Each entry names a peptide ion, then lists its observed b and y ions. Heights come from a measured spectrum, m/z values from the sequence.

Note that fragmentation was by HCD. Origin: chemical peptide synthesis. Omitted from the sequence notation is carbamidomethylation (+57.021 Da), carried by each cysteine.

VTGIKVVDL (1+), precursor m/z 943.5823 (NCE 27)
201.123 3 b2+
258.145 8 b3+
371.229 28 b4+
499.324 20 b5+
573.361 28 y5+
598.392 100 b6+
686.445 3 y6+
697.461 77 b7+
743.466 9 y7+
812.488 43 b8+
844.514 4 y8+

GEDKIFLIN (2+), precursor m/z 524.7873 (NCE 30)
133.061 100 y1+
187.071 6 b2+
246.145 20 y2+
302.098 1 b3+
359.229 2 y3+
374.242 6 y6++
402.219 2 b7++
430.193 4 b4+
506.297 2 y4+
543.277 21 b5+
690.346 29 b6+
803.430 72 b7+
862.503 6 y7+
916.514 23 b8+

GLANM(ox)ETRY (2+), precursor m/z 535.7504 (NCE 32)
171.113 100 b2+
182.081 7 y1+
242.150 19 b3+
338.182 27 y2+
356.193 2 b4+
358.158 13 y5++
415.179 18 y6++
439.230 78 y3+
450.698 6 y7++
503.228 2 b5+
568.273 82 y4+
715.308 59 y5+
829.351 63 y6+
889.420 1 b8+
900.388 74 y7+

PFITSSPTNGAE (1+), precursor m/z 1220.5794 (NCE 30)
245.128 42 b2+
358.213 27 b3+
390.162 9 y4+
459.260 17 b4+
491.210 6 y5+
546.292 5 b5+
588.262 100 y6+
633.324 13 b6+
675.294 20 y7+
863.374 5 y9+
945.468 5 b9+

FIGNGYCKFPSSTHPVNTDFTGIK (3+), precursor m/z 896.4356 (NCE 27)
147.113 10 y1+
260.197 3 y2+
317.218 3 y3+
546.290 7 y10++
565.334 7 y5+
614.820 3 y11++
798.867 13 b14++
800.902 13 y15++
874.436 13 y16++
895.452 7 y8+
896.927 100 b16++
938.484 3 y17++
1018.499 10 y18++
1061.986 7 b19++
1091.573 47 y10+
1135.520 7 b20++
1214.073 13 y22++
1214.555 20 b22++
1600.797 7 y15+

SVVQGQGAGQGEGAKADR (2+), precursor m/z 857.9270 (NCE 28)
175.119 37 y1+
187.108 65 b2+
286.176 25 b3+
290.146 14 y2+
361.183 30 y3+
414.235 19 b4+
471.256 11 b5+
489.278 17 y4+
558.773 8 y12++
599.315 10 b6+
617.337 40 y6+
622.803 9 y13++
651.313 38 y14++
656.336 7 b7+
715.343 61 y15++
746.379 8 y7+
764.877 88 y16++
803.401 49 y8+
931.459 13 y9+
988.481 74 y10+
1059.518 33 y11+
1116.539 92 y12+
1244.598 24 y13+
1301.619 100 y14+
1429.678 31 y15+
1540.735 10 b17+

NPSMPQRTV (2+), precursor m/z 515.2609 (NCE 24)
212.103 18 b2+
219.134 2 y2+
299.135 7 b3+
300.677 18 y5++
366.197 2 y6++
375.235 4 y3+
406.198 1 b7++
409.713 1 y7++
430.175 9 b4+
456.721 4 b8++
458.239 39 y8++
503.294 3 y4+
600.346 100 y5+
731.387 20 y6+
818.419 16 y7+
915.472 1 y8+

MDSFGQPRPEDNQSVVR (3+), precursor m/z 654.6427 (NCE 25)
175.119 2 y1+
247.075 35 b2+
334.107 13 b3+
460.208 2 b8++
460.288 2 y4+
481.175 1 b4+
538.197 1 b5+
600.310 2 y10++
648.836 93 y11++
666.255 5 b6+
702.389 6 y6+
712.866 14 y12++
741.376 84 y13++
814.911 31 y14++
817.416 2 y7+
858.427 100 y15++
915.940 68 y16++
1043.512 3 y9+

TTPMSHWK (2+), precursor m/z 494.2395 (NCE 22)
203.103 25 b2+
333.192 2 y2+
393.192 100 y6++
443.716 3 y7++
557.283 2 y4+
688.324 1 y5+
785.376 52 y6+

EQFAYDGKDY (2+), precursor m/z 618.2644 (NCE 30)
182.081 69 y1+
258.108 62 b2+
297.108 19 y2+
405.177 19 b3+
416.180 35 y7++
425.203 22 y3+
482.225 66 y4+
597.251 76 y5+
760.315 100 y6+
831.352 70 y7+
978.420 62 y8+